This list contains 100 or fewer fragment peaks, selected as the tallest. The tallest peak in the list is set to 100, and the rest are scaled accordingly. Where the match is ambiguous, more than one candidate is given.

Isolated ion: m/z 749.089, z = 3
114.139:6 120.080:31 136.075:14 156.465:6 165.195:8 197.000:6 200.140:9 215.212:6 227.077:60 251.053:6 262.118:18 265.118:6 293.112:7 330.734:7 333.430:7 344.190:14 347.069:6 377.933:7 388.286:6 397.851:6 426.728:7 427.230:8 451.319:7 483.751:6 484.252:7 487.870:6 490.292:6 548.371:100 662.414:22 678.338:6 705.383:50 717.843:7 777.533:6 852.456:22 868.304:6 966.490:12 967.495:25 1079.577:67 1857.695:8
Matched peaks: 451.32 y1 +K[TMTpro]; 548.37 y2 +P; 662.41 y3 +N; 490.29 b2 +[TMTpro]-GQ; 705.38 b4 +SQ; 852.46 b5 +F; 966.49 b6 +N; 1079.58 b7 +I; 262.12 internal-FN; 265.12 internal-YE-CO; 293.11 internal-YE; 120.08 immonium F; 136.08 immonium Y
Peptide matches:
1) [TMTpro]-GQSQFNIYEVINPK[TMTpro] - 0.99
Mods: a TMTpro tag on the N-terminus and a TMTpro tag on K14 | Molecular formula: C90[13C]14H163N21[15N]4O29 | Calculated monoisotopic mass: 2244.2400 Da | Share of listed intensity explained: 59% | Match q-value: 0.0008 | Source protein: Copine-5 (Cpne5, A0A8I6A0U5) | Organism: Rattus norvegicus

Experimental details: The biological source of the sample is Rattus norvegicus. Photo-proximity labeling with antibody-conjugated flavin photocatalysts was used in live primary rat neurons to biotinylate and recover proteins near the GluA1 subunit of AMPA receptors. Enriched proteins were quantified by TMT multiplexed proteomics to find interactors, leading to a calcium sensor involved in homeostatic plasticity. The sample: material: primary neurons. The digest was prepared with trypsin. Instrument for these spectra: Orbitrap Exploris 480. Multiply charged fragments may be listed at their singly charged m/z, since the data were charge-deconvoluted.